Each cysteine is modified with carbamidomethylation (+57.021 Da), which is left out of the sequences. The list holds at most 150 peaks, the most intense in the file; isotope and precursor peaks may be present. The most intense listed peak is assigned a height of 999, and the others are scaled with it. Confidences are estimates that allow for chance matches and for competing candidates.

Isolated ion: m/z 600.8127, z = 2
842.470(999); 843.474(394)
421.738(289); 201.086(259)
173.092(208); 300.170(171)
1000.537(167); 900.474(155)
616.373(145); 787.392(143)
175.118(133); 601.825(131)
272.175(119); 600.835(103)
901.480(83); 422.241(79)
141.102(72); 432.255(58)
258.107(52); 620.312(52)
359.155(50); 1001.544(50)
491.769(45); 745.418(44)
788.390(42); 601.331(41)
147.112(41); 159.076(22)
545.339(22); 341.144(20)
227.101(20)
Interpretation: AEGTPEAIVSAR (99%)
Modified residues: none | Formula: C50H85N15O19 | Monoisotopic mass: 1199.6146 Da | Matched intensity: 73% | Bonds covered: 8 of 11 | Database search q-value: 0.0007 | Residues whose order the peaks leave open: A1-E2, V9-A11
Fragment matches: y1 at 175.12; y4 at 432.26; y5 at 545.34; y6 at 616.37; y7 at 745.42; y8 at 842.47; y8++ at 421.74; y10 at 1000.54; b2 at 201.09; b3 at 258.11; b4 at 359.16; y10-H2O++ at 491.77; b4-H2O at 341.14; a2 at 173.09; internal GT at 159.08; internal PE at 227.10; y8++ iso1 at 422.24; y8 iso1 at 843.47; y10 iso1 at 1001.54

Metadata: Peptides were produced with trypsin as the protease. Recorded on Q Exactive HF.